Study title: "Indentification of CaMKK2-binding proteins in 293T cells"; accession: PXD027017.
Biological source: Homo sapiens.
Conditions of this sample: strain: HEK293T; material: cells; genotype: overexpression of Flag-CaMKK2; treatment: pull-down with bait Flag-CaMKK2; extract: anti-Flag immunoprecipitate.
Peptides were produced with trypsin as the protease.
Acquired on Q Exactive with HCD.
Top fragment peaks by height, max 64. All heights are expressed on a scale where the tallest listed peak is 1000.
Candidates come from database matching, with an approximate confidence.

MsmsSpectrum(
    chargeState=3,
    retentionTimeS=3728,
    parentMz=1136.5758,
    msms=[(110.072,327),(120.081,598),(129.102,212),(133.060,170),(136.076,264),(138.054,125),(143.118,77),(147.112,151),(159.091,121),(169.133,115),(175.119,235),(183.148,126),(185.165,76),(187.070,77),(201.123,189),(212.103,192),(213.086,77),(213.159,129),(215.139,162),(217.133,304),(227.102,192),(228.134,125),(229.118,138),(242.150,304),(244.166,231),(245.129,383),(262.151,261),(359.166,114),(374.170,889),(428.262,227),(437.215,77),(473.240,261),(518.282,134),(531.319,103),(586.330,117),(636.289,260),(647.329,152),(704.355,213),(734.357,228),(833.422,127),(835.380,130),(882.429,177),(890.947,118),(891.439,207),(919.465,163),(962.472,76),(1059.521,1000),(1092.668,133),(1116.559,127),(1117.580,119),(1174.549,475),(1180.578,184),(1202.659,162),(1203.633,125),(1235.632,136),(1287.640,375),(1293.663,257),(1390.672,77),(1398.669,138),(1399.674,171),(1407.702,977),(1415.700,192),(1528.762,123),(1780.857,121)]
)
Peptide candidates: {"(cam)-LTRPGSSYFNLNPFEVLQIDPEVTDEEIK": "25%"}
Peak labels:
- 120.081: imm(F)
- 129.102: y1-H2O+
- 136.076: imm(Y)
- 143.118: a1+
- 147.112: y1+
- 185.165: int. VL-CO
- 201.123: int. VT
- 212.103: int. NP
- 213.086: int. DP
- 213.159: int. VL
- 217.133: int. PF-CO
- 227.102: int. PE
- 228.134: int. NL
- 229.118: int. EV
- 242.150: int. LQ
- 244.166: a2+
- 245.129: int. PF
- 359.166: y6-NH3++
- 374.170: int. PFE
- 428.262: b3+
- 473.240: int. PFEV
- 518.282: y4+
- 647.329: b11++
- 704.355: b12++
- 734.357: y6+
- 833.422: y7+
- 882.429: b15-NH3++
- 890.947: b15++
- 919.465: b8+
- 962.472: y8+
- 1059.521: y9+
- 1117.580: b19++
- 1174.549: y10+
- 1180.578: b10+
- 1287.640: y11+
- 1293.663: b11+
- 1390.672: b12-NH3+
- 1398.669: y12-NH3+
- 1399.674: y12-NH3+ iso1
- 1407.702: b12+
- 1415.700: y12+
- 1528.762: y13+
- 1780.857: b15+